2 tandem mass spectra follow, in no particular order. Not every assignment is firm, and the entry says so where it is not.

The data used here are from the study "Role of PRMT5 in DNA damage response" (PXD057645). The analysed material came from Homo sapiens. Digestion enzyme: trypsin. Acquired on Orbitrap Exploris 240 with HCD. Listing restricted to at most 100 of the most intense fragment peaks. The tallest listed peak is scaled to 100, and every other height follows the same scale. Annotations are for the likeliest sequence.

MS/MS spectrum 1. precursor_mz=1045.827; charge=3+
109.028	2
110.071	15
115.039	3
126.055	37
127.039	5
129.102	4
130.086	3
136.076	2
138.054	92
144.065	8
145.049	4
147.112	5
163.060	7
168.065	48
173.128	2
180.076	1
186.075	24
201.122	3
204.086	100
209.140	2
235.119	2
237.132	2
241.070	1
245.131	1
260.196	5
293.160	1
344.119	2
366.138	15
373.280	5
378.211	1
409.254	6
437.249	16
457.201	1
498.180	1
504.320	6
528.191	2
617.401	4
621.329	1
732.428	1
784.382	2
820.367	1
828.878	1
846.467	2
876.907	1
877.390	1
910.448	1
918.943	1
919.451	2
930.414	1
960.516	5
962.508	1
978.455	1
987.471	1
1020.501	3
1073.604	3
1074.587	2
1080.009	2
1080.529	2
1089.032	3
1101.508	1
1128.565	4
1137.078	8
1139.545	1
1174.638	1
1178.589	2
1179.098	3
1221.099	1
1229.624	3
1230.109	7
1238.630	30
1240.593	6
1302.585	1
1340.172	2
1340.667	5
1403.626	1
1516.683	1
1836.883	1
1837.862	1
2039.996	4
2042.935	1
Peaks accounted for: no assignments
Ranked matches: no reliable match

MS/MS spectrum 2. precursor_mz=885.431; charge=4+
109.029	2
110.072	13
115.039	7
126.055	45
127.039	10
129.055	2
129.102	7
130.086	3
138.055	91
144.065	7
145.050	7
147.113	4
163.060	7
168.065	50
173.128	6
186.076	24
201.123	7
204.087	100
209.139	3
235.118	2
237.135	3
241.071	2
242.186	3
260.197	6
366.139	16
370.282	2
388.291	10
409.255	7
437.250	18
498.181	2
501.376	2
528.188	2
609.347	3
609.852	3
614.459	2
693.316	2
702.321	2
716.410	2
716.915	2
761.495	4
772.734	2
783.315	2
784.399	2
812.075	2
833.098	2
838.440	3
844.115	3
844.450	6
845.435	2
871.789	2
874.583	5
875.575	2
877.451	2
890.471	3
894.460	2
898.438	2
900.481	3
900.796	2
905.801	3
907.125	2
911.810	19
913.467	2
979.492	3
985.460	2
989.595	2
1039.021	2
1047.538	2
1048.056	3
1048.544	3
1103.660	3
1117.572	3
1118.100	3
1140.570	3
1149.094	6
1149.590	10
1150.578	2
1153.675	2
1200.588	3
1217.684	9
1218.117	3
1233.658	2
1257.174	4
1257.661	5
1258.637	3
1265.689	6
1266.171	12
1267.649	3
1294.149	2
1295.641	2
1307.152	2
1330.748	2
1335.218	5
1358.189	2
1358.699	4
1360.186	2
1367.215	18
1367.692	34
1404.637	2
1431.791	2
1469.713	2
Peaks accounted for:
138.055	HexNAc fragment
144.065	HexNAc fragment
168.065	HexNAc-2H2O
186.076	HexNAc-H2O
204.087	HexNAc
242.186	b2+
366.139	HexHexNAc
528.188	Hex2HexNAc
609.347	y10++
609.852	y10++ isotope
716.410	y12++
716.915	y12++ isotope
844.450	b7+
898.438	Y5+++
1217.684	y10+
1266.171	Y4++
1330.748	y11+
1431.791	y12+
Ranked matches:
  LKQTLEMNLTNLVKR carrying about 1737 Da of N-glycan of unsettled composition, taking the precursor as the M+1 isotope peak: 0.90